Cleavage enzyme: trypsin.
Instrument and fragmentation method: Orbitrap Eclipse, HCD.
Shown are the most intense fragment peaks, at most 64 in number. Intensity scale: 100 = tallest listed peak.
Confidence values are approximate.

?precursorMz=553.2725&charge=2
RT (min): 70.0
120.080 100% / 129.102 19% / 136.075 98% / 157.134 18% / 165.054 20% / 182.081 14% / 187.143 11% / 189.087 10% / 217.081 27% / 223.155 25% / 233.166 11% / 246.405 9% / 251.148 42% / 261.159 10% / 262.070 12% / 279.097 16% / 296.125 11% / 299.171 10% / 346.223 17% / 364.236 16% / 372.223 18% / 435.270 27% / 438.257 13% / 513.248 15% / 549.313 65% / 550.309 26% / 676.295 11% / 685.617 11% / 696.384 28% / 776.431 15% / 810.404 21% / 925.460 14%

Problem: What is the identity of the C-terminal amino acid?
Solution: Tyrosine [Y].

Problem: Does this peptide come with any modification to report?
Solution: None.

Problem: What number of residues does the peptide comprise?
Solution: It has 9 residues.

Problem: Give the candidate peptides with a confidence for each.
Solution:
- HILANFNNY (99%)

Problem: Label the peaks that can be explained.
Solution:
120.08 → immonium F
136.08 → immonium Y
182.08 → y1+
223.16 → a2+
251.15 → b2+
279.10 → y2-NH3+
296.13 → y2+
299.17 → int. LAN
346.22 → b3-H2O+
364.24 → b3+
435.27 → b4+
549.31 → b5+
696.38 → b6+

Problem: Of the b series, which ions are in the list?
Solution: b2, b3, b4, b5 and b6.